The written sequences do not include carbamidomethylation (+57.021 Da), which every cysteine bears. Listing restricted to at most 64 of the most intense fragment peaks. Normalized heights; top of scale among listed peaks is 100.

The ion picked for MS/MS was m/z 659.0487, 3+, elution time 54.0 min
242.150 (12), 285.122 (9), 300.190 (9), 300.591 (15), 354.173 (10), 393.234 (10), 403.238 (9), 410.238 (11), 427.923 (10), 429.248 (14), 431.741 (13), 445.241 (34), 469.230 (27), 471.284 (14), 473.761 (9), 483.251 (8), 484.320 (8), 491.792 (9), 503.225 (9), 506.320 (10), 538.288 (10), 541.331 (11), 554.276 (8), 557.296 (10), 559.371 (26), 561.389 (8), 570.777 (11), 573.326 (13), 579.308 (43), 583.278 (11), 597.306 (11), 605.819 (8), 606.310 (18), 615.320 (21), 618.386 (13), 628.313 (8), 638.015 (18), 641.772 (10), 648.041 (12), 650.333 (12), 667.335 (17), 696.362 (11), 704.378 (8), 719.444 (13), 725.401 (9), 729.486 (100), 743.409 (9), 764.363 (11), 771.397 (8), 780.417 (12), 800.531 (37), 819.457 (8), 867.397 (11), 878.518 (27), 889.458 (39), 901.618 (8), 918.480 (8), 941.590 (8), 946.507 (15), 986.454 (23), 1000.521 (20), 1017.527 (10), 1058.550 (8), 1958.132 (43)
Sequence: NGSLKEIFGAGTAAVISVIK (probable)
Chemical formula: C89H151N23O27 | Precursor mass error: +4.7 ppm | Matched intensity: 39% | Bond coverage: 6 of 19 | Stretches of unproven order: N1-F8, G11-T12, A14-V15, I16-K20
Matched peaks:
242.150 (12) "internal AAV", 285.122 (9) "unknown", 300.190 (9) "internal VIS", 300.591 (15) "unknown", 354.173 (10) "b4-H2O", 393.234 (10) "unknown", 403.238 (9) "unknown", 410.238 (11) "unknown", 427.923 (10) "unknown", 429.248 (14) "unknown", 431.741 (13) "unknown", 445.241 (34) "b8(2+)", 469.230 (27) "unknown", 471.284 (14) "y10-NH3(2+)", 473.761 (9) "b9(2+)", 483.251 (8) "b5-NH3", 484.320 (8) "unknown", 491.792 (9) "unknown", 503.225 (9) "unknown", 506.320 (10) "y11-H2O(2+)", 538.288 (10) "unknown", 541.331 (11) "unknown", 554.276 (8) "unknown", 557.296 (10) "unknown", 559.371 (26) "y5", 561.389 (8) "unknown", 570.777 (11) "unknown", 573.326 (13) "unknown", 579.308 (43) "b12-H2O(2+)", 583.278 (11) "unknown", 597.306 (11) "unknown", 605.819 (8) "unknown", 606.310 (18) "unknown", 615.320 (21) "b13-NH3(2+)", 618.386 (13) "unknown", 628.313 (8) "unknown", 638.015 (18) "unknown", 641.772 (10) "unknown", 648.041 (12) "unknown", 650.333 (12) "b14-H2O(2+)", 667.335 (17) "unknown", 696.362 (11) "unknown", 704.378 (8) "unknown", 719.444 (13) "unknown", 725.401 (9) "unknown", 729.486 (100) "y7", 743.409 (9) "unknown", 764.363 (11) "unknown", 771.397 (8) "unknown", 780.417 (12) "unknown", 800.531 (37) "y8", 819.457 (8) "unknown", 867.397 (11) "unknown", 878.518 (27) "unknown", 889.458 (39) "unknown", 901.618 (8) "unknown", 918.480 (8) "unknown", 941.590 (8) "unknown", 946.507 (15) "b9", 986.454 (23) "unknown", 1000.521 (20) "b10-NH3", 1017.527 (10) "b10", 1058.550 (8) "unknown", 1958.132 (43) "unknown"

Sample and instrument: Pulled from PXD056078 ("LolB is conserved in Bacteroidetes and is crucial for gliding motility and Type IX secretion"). Sample source (organism): Flavobacterium johnsoniae. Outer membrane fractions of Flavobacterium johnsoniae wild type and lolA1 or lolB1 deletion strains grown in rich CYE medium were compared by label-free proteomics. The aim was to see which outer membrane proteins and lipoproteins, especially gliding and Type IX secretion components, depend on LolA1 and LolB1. Protein digestion was performed with trypsin. MS used: timsTOF Pro.